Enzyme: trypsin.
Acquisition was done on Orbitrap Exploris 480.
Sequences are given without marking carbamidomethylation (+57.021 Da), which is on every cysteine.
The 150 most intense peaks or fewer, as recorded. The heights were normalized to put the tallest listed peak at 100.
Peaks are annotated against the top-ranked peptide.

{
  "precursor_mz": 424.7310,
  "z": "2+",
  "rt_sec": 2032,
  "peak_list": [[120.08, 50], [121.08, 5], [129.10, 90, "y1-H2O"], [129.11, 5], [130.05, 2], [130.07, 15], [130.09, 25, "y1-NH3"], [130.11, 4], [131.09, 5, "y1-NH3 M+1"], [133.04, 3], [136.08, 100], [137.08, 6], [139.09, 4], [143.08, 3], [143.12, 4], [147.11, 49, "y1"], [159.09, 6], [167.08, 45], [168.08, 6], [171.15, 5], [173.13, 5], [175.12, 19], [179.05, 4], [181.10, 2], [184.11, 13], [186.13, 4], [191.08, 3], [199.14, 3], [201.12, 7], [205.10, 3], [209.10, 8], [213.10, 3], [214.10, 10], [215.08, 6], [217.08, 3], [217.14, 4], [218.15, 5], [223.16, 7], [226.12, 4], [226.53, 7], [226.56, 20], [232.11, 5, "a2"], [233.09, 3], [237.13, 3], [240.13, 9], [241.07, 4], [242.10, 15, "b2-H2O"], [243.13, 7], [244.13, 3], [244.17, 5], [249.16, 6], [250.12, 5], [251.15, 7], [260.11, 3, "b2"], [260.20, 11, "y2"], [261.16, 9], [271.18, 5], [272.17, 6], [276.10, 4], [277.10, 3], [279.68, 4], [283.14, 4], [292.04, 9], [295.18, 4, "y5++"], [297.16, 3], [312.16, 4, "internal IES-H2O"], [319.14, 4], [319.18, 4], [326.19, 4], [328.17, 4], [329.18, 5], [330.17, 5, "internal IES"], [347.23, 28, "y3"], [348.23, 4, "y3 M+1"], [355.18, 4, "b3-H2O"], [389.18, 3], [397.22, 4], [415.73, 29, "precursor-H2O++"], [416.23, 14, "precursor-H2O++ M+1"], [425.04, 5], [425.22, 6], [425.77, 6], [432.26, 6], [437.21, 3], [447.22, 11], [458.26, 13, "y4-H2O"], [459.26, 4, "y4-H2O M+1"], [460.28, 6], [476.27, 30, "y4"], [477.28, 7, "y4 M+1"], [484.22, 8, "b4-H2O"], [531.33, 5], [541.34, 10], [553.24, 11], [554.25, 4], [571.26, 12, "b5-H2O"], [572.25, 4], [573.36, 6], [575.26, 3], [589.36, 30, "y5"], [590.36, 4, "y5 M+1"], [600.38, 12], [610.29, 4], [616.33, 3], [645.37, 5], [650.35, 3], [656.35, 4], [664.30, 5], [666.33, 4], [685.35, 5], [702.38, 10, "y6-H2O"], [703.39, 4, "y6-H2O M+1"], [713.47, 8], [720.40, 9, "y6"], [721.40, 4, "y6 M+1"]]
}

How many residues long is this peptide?
Residue count: 7.

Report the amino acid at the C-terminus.
It is lysine (K).

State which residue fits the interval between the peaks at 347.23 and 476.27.
It works out to 129.04, which fits glutamate (E) (residue mass 129.04).

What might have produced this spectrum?
QMIESLK - secure, 99%
Apparently also in the isolation window: FGNVIGSR [z=2] - y1 175.12; b2 205.10; y3 319.18; y4 432.26; y5 531.33; y6 645.37